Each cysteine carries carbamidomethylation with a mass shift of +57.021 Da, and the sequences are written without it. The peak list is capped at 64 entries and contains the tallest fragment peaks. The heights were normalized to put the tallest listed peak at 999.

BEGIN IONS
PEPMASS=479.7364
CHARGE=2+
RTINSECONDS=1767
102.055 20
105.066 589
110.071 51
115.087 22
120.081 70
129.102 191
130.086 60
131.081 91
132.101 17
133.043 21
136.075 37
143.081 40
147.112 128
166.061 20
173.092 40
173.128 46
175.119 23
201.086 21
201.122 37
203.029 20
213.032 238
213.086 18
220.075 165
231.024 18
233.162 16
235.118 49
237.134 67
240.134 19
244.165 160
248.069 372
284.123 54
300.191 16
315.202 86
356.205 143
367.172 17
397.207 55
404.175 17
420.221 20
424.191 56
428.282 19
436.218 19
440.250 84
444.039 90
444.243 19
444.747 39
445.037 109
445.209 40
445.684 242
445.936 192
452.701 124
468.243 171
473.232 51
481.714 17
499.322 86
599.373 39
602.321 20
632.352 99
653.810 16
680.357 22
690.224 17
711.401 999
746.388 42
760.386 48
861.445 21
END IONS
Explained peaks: [(711.40, "y7"), (248.07, "b2"), (129.10, "y1-H2O"), (468.24, "internal PDALA"), (220.08, "a2"), (244.17, "y2"), (356.21, "y7²⁺"), (147.11, "y1"), (499.32, "y5"), (315.20, "y3"), (130.09, "y1-NH3"), (397.21, "internal PDAL"), (284.12, "internal PDA"), (133.04, "imm(C(cam))"), (428.28, "y4"), (436.22, "y8²⁺")]
Likeliest peptide: SCPDALAPK 99%
Modifications: only the fixed ones
Formula: C40H67N11O14S
Precursor error: -0.8 ppm
Bond coverage: 7 of 8
Neutral mass: 957.458 Da
Order not shown by the fragments: P3-D4

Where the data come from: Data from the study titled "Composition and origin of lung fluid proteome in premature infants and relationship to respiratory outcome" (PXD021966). The sample was taken from Homo sapiens. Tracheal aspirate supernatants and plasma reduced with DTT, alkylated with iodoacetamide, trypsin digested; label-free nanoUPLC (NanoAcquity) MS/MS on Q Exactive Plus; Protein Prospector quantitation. Experimental condition: material: tracheal aspirate; clinical group: intubated premature infant with lung injury. Peptides were produced with trypsin as the protease. Method used for fragmentation: HCD.